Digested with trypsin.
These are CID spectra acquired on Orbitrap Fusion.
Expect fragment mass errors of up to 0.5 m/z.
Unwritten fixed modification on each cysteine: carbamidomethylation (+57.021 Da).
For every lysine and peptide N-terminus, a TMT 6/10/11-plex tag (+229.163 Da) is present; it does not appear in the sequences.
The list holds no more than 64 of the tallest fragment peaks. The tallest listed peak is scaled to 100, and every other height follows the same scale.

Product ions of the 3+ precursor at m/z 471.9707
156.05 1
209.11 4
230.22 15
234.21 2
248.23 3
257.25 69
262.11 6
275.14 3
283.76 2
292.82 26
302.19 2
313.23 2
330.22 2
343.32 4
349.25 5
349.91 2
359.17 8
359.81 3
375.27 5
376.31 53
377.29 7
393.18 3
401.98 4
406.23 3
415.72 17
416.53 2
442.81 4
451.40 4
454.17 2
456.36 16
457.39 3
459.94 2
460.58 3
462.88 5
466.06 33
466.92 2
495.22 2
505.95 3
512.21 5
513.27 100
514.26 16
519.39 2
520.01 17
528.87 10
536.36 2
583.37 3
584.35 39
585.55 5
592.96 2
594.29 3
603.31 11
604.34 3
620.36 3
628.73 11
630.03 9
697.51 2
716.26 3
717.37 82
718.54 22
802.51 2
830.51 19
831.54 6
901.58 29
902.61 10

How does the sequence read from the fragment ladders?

The precursor m/z of 471.9707 at charge 3+ translates to a neutral mass of 1412.890 Da.

The y series goes from the C-terminus, and its starting value is water plus a proton (19.018):
y1 376.31: +357.29 = K(+229.16)
y2 513.27: +136.96 = H
y3 584.35: +71.08 = A
y4 697.51: +113.16 = L/I
MH+ - last y ion: 716.39 = residues not identified by this step

Reading from the N-terminal end, the b series starts at a proton (1.007):
b1 343.32: +342.31 = L/I with the terminal +229.16
b2 456.36: +113.04 = L/I
b3 603.31: +146.95 = F
b4 717.37: +114.06 = N
b5 830.51: +113.14 = L/I
b6 901.58: +71.07 = A
Interval from the last b ion to the full peptide (MH+ less H2O): 494.31 = a gap that may be H + K(+229.16) (this step gives no order)

Assigned peptide ILFNIAHK, theoretical mass 1412.891 Da. Caveat: nothing in these steps tells L from I.

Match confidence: 99%
Fragment matches: 257.25 y2^2+; 292.82 y3^2+; 343.32 b1; 349.25 y4^2+; 359.17 b4^2+ or y1-NH3; 376.31 y1; 377.29 y1 M+1; 406.23 y5^2+; 415.72 b5^2+; 451.40 b6^2+; 456.36 b2; 457.39 b2 M+1; 466.06 parent-H2O^3+; 513.27 y2; 514.26 y2 M+1; 520.01 b7^2+; 536.36 y7^2+; 584.35 y3; 603.31 b3; 604.34 b3 M+1; 697.51 y4; 717.37 b4; 718.54 b4 M+1; 830.51 b5; 831.54 b5 M+1; 901.58 b6; 902.61 b6 M+1